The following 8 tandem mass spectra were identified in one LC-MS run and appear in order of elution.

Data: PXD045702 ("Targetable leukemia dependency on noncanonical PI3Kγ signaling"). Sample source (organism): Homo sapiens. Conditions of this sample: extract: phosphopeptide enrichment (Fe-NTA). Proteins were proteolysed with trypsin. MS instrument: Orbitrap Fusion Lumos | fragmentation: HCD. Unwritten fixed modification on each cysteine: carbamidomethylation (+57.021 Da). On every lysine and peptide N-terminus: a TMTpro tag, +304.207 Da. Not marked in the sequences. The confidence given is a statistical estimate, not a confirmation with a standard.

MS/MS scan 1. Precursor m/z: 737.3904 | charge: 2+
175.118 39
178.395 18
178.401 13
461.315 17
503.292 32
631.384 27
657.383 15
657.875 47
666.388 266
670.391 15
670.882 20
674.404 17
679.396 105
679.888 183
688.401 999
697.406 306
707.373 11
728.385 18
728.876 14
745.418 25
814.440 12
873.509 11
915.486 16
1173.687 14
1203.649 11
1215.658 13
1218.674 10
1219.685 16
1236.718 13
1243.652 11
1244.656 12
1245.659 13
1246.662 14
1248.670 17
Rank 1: RTS[Phospho]IETNIR
How sure: 0.90
Competing matches: RT[Phospho]SIETNIR, 0.05
Localization is not certain.
Marked peaks under the best match: y(1)+ +R = 175.118; y(4)+ +TNI = 503.292; y(6)+ +IE = 745.418; b(1)+ +R = 461.315; y(7)-H3PO4+ = 814.440; y(8)-H3PO4+ = 915.486; b(3)-H3PO4+ = 631.384; b(5)-H3PO4+ = 873.509; prec-H3PO4++ = 688.401; prec-H2O++ = 728.385; prec-NH3++ = 728.876

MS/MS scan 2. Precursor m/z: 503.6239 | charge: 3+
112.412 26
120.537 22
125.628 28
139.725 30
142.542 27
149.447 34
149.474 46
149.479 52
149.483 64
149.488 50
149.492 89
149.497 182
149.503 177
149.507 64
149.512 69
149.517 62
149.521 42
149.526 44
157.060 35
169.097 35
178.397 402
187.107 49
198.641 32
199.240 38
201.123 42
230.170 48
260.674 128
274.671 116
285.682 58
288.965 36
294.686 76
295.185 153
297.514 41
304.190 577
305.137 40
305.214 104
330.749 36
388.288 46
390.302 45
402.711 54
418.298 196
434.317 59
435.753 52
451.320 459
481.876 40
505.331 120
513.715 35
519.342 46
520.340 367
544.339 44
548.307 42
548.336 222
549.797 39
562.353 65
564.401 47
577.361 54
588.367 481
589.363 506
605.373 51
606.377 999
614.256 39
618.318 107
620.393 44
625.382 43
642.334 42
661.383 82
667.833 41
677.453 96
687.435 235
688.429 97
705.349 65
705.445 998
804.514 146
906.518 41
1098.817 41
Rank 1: ISTVVSS[Phospho]K
How sure: 0.99
Competing matches: nothing close
Marked peaks: y(1)+ +K = 451.320; y(2)+ +S[Phospho] = 618.318; y(3)+ +S = 705.349; y(4)++ +V = 402.711; b(1)+ +I = 418.298; b(2)+ +S = 505.331; b(3)+ +T = 606.377; b(4)+ +V = 705.445; b(5)+ +V = 804.514; y(2)-H3PO4+ = 520.340; y(2)-H3PO4++ = 260.674; y(3)-H3PO4++ = 304.190; b(3)-H2O+ = 588.367; b(4)-H2O+ = 687.435; a(1)+ = 390.302; a(4)+ = 677.453; int. VS-H2O = 169.097; int. VS = 187.107; int. TV = 201.123; intact tag = 305.214

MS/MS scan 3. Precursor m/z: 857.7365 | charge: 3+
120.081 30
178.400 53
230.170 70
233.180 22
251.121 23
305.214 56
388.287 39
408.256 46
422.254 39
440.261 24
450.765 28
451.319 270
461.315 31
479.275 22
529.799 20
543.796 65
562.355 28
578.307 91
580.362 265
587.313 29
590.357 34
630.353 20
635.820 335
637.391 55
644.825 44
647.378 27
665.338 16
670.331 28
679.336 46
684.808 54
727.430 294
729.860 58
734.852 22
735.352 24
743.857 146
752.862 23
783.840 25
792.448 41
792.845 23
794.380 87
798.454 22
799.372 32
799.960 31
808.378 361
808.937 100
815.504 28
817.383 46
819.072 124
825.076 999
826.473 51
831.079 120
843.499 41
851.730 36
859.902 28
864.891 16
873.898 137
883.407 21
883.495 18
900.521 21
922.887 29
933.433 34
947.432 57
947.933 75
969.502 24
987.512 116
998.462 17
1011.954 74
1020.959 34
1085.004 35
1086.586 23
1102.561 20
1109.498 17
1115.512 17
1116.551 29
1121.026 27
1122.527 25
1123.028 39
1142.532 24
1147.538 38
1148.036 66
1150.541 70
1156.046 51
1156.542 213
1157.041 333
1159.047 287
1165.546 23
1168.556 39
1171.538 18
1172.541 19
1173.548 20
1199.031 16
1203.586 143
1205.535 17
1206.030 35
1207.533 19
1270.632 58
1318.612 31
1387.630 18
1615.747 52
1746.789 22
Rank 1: REGPVGGES[Phospho]DSEEMFEK
How sure: 0.99
Competing matches: nothing close
Marked peaks: y(1)+ +K = 451.319; y(2)+ +E = 580.362; y(3)+ +F = 727.430; y(5)+ +EM = 987.512; y(6)+ +E = 1116.551; y(7)+ +S = 1203.586; y(8)+ +D = 1318.612; b(1)+ +R = 461.315; b(2)+ +E = 590.357; b(3)+ +G = 647.378; b(5)+ +PV = 843.499; b(5)++ = 422.254; b(6)+ +G = 900.521; b(6)++ = 450.765; b(7)++ +G = 479.275; b(8)+ +E = 1086.586; b(8)++ = 543.796; b(10)++ +S[Phospho]D = 684.808; b(12)++ +SE = 792.845; b(14)++ +EM = 922.887; y(2)-H2O+ = 562.355; y(5)-H2O+ = 969.502; y(9)-H3PO4+ = 1387.630; b(3)-NH3+ = 630.353; b(5)-NH3+ = 826.473; b(6)-NH3+ = 883.495; b(9)-H3PO4++ = 578.307; b(10)-H3PO4+ = 1270.632; b(10)-H3PO4++ = 635.820; b(11)-H3PO4++ = 679.336; b(12)-H3PO4++ = 743.857; b(12)-H2O++ = 783.840; b(13)-H3PO4+ = 1615.747; b(13)-H3PO4++ = 808.378; b(14)-H3PO4+ = 1746.789; b(14)-H3PO4++ = 873.898; b(15)-H3PO4++ = 947.432; b(16)-H3PO4++ = 1011.954; a(5)+ = 815.504; prec-H3PO4+++ = 825.076; prec-H2O+++ = 851.730; immonium F = 120.081; intact tag = 305.214; b(15)-H3PO4++ isotope = 947.933

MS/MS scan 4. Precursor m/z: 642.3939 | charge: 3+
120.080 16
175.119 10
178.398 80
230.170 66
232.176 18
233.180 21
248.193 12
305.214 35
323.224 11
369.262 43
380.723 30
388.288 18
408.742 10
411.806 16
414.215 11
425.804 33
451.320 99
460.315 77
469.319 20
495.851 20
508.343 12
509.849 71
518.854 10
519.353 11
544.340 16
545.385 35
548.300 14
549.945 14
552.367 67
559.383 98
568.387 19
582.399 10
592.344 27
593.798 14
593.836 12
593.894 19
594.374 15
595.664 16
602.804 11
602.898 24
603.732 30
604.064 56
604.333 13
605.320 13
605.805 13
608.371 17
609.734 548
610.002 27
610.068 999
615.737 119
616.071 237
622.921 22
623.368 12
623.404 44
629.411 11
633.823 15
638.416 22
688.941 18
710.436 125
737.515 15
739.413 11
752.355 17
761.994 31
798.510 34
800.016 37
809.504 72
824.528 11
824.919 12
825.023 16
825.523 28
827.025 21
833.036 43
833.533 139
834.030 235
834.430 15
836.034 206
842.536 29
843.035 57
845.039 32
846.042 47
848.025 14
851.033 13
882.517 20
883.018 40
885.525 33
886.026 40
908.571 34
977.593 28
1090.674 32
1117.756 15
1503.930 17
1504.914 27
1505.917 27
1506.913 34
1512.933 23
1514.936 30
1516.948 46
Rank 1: KIS[Phospho]VVSATK
How sure: 0.99
Competing matches: nothing close
Marked peaks: y(1)+ +K = 451.320; y(2)+ +T = 552.367; y(3)+ +A = 623.404; y(4)+ +S = 710.436; y(5)+ +V = 809.504; y(6)+ +V = 908.571; b(1)+ +K = 737.515; b(1)++ = 369.262; b(2)++ +I = 425.804; b(5)++ +S[Phospho]VV = 608.371; y(7)-H3PO4+ = 977.593; y(8)-H3PO4+ = 1090.674; b(3)-H3PO4++ = 460.315; b(4)-H3PO4++ = 509.849; b(5)-H3PO4+ = 1117.756; b(5)-H3PO4++ = 559.383; b(6)-H3PO4++ = 602.898; b(7)-H3PO4++ = 638.416; b(8)-H3PO4++ = 688.941; prec-H3PO4+++ = 609.734; intact tag = 305.214; prec-H3PO4+++ isotope = 610.068

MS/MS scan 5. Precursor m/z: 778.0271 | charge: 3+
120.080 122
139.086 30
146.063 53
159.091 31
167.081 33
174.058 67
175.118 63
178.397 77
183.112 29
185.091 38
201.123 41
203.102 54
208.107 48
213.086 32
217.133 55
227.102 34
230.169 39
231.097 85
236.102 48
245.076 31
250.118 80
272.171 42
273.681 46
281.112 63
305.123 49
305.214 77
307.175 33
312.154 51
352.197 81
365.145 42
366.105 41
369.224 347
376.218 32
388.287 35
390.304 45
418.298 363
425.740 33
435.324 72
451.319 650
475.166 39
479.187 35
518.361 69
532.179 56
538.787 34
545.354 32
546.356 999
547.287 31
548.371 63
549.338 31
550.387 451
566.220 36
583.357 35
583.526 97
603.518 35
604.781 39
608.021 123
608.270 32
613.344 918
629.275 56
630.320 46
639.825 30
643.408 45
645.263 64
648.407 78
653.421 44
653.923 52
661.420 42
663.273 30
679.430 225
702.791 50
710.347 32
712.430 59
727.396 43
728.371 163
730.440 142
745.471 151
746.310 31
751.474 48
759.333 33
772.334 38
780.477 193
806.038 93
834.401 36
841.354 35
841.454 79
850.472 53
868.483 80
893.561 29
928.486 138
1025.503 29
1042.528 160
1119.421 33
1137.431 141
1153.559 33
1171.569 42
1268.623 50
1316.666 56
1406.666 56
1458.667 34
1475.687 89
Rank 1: LQPSS[Phospho]S[Phospho]PENSLDPFPPR
How sure: 0.95
Competing matches: nothing close
Marked peaks: y(1)+ +R = 175.118; y(2)+ +P = 272.171; y(3)+ +P = 369.224; y(5)+ +PF = 613.344; y(5)++ = 307.175; y(6)+ +D = 728.371; y(7)+ +L = 841.454; y(8)+ +S = 928.486; y(9)+ +N = 1042.528; y(10)+ +E = 1171.569; y(11)+ +P = 1268.623; b(1)+ +L = 418.298; b(2)+ +Q = 546.356; b(3)+ +P = 643.408; b(4)+ +S = 730.440; y(3)-NH3+ = 352.197; y(9)-NH3+ = 1025.503; y(10)-H2O+ = 1153.559; b(4)-H2O+ = 712.430; a(1)+ = 390.304; a(2)+ = 518.361; int. PS-H2O = 167.081; int. SL-H2O = 183.112; int. PS = 185.091; int. SL = 201.123; int. DP = 213.086; int. PE = 227.102; immonium F = 120.080; intact tag = 305.214

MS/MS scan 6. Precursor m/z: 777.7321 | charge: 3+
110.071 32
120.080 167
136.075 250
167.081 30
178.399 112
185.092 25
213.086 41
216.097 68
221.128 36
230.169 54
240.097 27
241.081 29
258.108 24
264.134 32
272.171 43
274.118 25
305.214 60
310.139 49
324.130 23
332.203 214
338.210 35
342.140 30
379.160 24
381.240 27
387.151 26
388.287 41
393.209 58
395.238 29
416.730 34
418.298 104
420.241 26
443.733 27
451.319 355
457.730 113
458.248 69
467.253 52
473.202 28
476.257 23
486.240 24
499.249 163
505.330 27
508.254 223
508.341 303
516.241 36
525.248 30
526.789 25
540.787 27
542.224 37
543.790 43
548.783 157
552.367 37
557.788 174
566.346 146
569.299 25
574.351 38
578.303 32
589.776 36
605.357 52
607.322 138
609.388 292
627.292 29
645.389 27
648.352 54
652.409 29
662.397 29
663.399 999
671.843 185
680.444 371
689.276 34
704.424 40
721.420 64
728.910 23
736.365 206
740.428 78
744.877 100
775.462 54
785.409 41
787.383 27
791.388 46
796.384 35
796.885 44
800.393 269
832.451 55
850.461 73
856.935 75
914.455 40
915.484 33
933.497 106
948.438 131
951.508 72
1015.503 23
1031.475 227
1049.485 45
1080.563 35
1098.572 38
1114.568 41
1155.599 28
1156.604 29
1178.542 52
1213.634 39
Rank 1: ISS[Phospho]FETFGSSQLPDK
How sure: 0.95
Competing matches: nothing close
Marked peaks: y(1)+ +K = 451.319; y(2)+ +D = 566.346; y(3)+ +P = 663.399; y(3)++ = 332.203; b(1)+ +I = 418.298; b(2)+ +S = 505.330; b(5)+ +S[Phospho]FE = 948.438; b(6)+ +T = 1049.485; y(3)-H2O+ = 645.389; b(3)-H3PO4+ = 574.351; b(4)-H3PO4+ = 721.420; b(5)-H3PO4+ = 850.461; b(6)-H3PO4+ = 951.508; b(6)-H2O+ = 1031.475; b(7)-H3PO4+ = 1098.572; b(7)-H2O+ = 1178.542; b(8)-H3PO4+ = 1155.599; int. FGSS = 379.160; immonium F = 120.080; intact tag = 305.214; b(8)-H3PO4+ isotope = 1156.604

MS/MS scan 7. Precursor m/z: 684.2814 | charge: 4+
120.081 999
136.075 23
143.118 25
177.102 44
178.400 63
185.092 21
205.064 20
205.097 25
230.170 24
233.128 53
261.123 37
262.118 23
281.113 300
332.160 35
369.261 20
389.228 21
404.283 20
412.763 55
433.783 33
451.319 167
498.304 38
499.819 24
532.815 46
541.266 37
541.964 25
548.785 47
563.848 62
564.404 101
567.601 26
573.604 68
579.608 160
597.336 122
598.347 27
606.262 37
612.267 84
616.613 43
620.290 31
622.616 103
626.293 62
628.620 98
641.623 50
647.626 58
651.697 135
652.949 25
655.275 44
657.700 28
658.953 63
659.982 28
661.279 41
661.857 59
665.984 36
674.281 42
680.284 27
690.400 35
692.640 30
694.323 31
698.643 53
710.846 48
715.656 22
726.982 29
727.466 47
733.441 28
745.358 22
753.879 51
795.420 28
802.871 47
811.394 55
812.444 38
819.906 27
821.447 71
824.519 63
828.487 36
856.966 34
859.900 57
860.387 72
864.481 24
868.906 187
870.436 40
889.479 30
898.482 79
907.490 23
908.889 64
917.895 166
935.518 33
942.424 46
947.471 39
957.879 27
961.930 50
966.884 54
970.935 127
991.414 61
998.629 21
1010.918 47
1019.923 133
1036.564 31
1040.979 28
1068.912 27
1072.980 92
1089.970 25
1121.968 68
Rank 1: KEES[Phospho]EES[Phospho]DDDM[Oxidation]GFGLFD
How sure: 0.99
Competing matches: nothing close
Marked peaks: y(2)+ +FD = 281.113; b(1)++ +K = 369.261; b(2)++ +E = 433.783; b(3)++ +E = 498.304; b(6)++ +S[Phospho]EE = 710.846; b(10)++ = 966.884; b(12)++ +M[Oxidation]G = 1068.912; b(4)-H3PO4++ = 532.815; b(5)-H3PO4++ = 597.336; b(6)-H3PO4++ = 661.857; b(7)-H3PO4++ = 745.358; b(8)-H3PO4++ = 802.871; b(9)-H3PO4++ = 860.387; b(10)-H3PO4++ = 917.895; b(10)-H2O++ = 957.879; b(11)-H3PO4++ = 991.414; b(12)-H3PO4++ = 1019.923; b(14)-H3PO4++ = 1121.968; int. GFG = 262.118; immonium F = 120.081

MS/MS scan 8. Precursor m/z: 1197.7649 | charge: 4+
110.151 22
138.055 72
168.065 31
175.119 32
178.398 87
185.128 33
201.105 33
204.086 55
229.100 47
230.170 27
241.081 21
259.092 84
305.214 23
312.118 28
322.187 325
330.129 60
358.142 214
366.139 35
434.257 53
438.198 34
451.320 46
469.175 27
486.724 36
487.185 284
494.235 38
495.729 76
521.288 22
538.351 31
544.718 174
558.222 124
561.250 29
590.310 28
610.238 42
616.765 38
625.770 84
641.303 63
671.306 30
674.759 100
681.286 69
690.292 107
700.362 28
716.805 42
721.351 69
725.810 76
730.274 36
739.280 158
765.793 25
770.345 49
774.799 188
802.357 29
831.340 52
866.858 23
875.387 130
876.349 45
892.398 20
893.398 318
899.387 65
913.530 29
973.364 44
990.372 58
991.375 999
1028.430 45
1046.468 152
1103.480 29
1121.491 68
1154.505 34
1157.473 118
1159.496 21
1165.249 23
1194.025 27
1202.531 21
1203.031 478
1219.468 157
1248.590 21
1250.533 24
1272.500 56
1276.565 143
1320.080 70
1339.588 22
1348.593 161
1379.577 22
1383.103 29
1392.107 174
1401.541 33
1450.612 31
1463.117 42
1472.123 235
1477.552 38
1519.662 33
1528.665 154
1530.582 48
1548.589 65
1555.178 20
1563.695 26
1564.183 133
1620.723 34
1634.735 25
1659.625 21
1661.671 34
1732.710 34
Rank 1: ESS[Phospho]MGDPMEEALALCSGSFPTDKEEEDEEEEFGDFR
How sure: 0.95
Competing matches: nothing close
Marked peaks: y(1)+ +R = 175.119; y(2)+ +F = 322.187; y(4)+ +GD = 494.235; y(5)+ +F = 641.303; y(6)+ +E = 770.345; y(7)+ +E = 899.387; y(8)+ +E = 1028.430; y(9)+ +E = 1157.473; y(10)+ +D = 1272.500; y(11)+ +E = 1401.541; y(12)+ +E = 1530.582; y(12)++ = 765.793; y(13)+ +E = 1659.625; y(14)++ +K = 1046.468; y(16)++ +TD = 1154.505; y(17)++ +P = 1203.031; y(17)+++ = 802.357; y(18)++ +F = 1276.565; y(19)++ +S = 1320.080; y(20)++ +G = 1348.593; y(21)++ +S = 1392.107; y(22)++ +C = 1472.123; y(23)++ +L = 1528.665; y(24)++ +A = 1564.183; y(25)++ +L = 1620.723; b(1)+ +E = 434.257; b(2)+ +S = 521.288; b(5)+ +S[Phospho]MG = 876.349; b(6)+ +D = 991.375; b(8)+ +PM = 1219.468; b(10)+ +EE = 1477.552; b(11)+ +A = 1548.589; b(12)+ +L = 1661.671; b(13)+ +A = 1732.710; y(17)-H2O++ = 1194.025; y(20)-H2O++ = 1339.588; y(21)-H2O++ = 1383.103; y(22)-H2O++ = 1463.117; y(23)-H2O++ = 1519.662; y(24)-H2O++ = 1555.178; b(3)-H3PO4+ = 590.310; b(4)-H3PO4+ = 721.351; b(6)-H3PO4+ = 893.398; b(6)-H2O+ = 973.364; b(8)-H3PO4+ = 1121.491; b(9)-H3PO4+ = 1250.533; b(10)-H3PO4+ = 1379.577; b(11)-H3PO4+ = 1450.612; b(12)-H3PO4+ = 1563.695; b(13)-H3PO4+ = 1634.735; int. AL = 185.128; int. PM-CO = 201.105; int. PM = 229.100; int. EE-H2O = 241.081; int. EE = 259.092; int. EEA-H2O = 312.118; int. EEA = 330.129; int. PME = 358.142; int. PMEE = 487.185; int. PMEEA = 558.222; int. PMEEAL = 671.306; intact tag = 305.214